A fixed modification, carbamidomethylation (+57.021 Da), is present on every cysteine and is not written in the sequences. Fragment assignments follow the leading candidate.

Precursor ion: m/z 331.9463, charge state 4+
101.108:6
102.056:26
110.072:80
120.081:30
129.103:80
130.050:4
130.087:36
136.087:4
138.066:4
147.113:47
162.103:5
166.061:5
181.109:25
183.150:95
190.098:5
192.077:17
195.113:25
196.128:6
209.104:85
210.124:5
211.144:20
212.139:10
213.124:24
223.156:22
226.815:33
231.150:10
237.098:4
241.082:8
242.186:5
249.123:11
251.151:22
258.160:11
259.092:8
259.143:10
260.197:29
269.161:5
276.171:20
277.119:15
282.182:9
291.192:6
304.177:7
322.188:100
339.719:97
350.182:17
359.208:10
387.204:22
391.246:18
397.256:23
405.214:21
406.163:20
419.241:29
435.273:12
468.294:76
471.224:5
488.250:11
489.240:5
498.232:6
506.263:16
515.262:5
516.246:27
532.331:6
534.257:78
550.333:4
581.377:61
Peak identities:
- 147.113: y1 +K
- 260.197: y2 +I
- 397.256: y3 +H
- 468.294: y4 +A
- 581.377: y5 +I
- 291.192: y5²⁺
- 339.719: y6²⁺ +P
- 226.815: y6³⁺
- 276.171: b2 +KF
- 405.214: b3 +E
- 534.257: b4 +E
- 129.103: y1-H2O
- 130.087: y1-NH3
- 242.186: y2-H2O
- 258.160: b2-H2O
- 259.143: b2-NH3
- 387.204: b3-H2O
- 516.246: b4-H2O
- 101.108: a1
- 506.263: a4
- 181.109: int(AH-CO)
- 183.150: int(IP-CO)
- 209.104: int(AH)
- 211.144: int(IP)
- 223.156: int(HI-CO)
- 241.082: int(EE-H2O)
- 249.123: int(FE-CO)
- 251.151: int(HI)
- 259.092: int(EE)
- 277.119: int(FE)
- 282.182: int(PIA)
- 322.188: int(IAH)
- 406.163: int(FEE)
- 419.241: int(PIAH)
- 435.273: int(IAHI)
- 102.056: imm. E
- 110.072: imm. H
- 120.081: imm. F
Possible sequences: {"KFEEIPIAHIK": "99%"}
Calculated mass: 1323.7551 Da
Backbone bonds with an ion: 9 of 10
Organism: Homo sapiens
Stretches of unproven order: K1-F2

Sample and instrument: organism=Homo sapiens. Sample details: material: cells; extract: HLA class I bound peptides (immunoprecipitation); fraction: SCX fraction 3. Spectra were acquired by HCD fragmentation.